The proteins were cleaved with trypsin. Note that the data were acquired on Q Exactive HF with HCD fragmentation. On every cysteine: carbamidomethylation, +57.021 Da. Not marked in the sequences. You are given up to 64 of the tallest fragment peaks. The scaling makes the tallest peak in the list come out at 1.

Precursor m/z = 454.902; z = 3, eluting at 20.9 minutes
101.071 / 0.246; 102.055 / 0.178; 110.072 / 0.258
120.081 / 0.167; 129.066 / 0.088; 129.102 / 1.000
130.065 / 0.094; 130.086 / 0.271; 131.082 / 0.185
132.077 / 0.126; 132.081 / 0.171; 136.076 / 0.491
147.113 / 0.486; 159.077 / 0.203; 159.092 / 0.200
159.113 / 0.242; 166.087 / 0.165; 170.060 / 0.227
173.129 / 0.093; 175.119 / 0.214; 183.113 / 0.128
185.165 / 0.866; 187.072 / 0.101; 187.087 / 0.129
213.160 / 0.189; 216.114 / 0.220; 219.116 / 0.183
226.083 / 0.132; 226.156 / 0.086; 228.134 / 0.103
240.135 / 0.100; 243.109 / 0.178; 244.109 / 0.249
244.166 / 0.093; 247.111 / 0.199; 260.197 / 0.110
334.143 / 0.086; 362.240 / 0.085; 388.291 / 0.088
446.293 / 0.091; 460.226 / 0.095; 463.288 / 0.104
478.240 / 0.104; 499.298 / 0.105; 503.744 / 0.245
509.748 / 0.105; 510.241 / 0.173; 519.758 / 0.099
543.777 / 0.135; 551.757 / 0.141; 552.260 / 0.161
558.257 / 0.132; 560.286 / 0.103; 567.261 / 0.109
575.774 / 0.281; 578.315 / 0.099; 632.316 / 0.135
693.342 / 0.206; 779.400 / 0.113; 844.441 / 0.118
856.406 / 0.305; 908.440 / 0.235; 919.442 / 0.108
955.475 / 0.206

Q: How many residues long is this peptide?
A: Its length is 11 residues.

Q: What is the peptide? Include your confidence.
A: VLNQEEM(+15.99)DKIK (confidence 0.99)

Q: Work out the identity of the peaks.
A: 101.071 [Imm-Q], 102.055 [Imm-E], 129.102 [y1-H2O], 130.086 [y1-NH3], 147.113 [y1], 185.165 [a2], 213.160 [b2], 260.197 [y2], 388.291 [y3], 509.748 [y8-H2O++], 510.241 [y8-NH3++], 543.777 [y9-CH4SO++], 552.260 [b9++], 567.261 [y9-NH3++], 575.774 [y9++], 632.316 [y10++], 779.400 [y6], 844.441 [y7-CH4SO], 908.440 [y7]
Likely also present: ASVM(+15.99)VYDDTSKK, charge 3, m/z 453.89; its peaks: 159.077 [b2], 362.240 [y3], 463.288 [y4], 578.315 [y5], 693.342 [y6], 856.406 [y7], 955.475 [y8]